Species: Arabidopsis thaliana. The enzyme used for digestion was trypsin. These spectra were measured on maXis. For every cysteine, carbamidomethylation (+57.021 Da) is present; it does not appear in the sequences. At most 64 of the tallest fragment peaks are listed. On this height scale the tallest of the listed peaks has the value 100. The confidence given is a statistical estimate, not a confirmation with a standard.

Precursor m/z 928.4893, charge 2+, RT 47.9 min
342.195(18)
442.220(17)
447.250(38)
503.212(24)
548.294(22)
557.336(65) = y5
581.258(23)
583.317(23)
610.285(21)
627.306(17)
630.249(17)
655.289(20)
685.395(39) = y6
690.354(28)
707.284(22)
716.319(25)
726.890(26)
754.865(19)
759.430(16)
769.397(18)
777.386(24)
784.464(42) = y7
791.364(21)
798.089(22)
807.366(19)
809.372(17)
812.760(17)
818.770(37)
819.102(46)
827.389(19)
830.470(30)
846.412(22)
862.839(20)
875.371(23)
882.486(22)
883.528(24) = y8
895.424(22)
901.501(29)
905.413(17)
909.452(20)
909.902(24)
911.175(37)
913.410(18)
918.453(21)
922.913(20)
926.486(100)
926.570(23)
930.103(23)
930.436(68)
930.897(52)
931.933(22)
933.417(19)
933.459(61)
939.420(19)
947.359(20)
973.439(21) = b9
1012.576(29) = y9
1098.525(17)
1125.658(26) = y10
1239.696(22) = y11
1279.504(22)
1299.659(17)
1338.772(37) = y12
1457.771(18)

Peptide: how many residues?
Residues: 17.

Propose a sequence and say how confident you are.
* ASETEVNLEVVQPLTAR, 99%

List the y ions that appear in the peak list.
y5, y6, y7, y8, y9, y10, y11 and y12.

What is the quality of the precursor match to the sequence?
Error in ppm: -2.5 (calculated m/z 928.4916).

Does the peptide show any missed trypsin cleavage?
Missed cleavages: none.

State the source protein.
Folylpolyglutamate synthase (FPGS1, F4K2A1), residues 285 to 301; number of other genes with the same peptide: 3.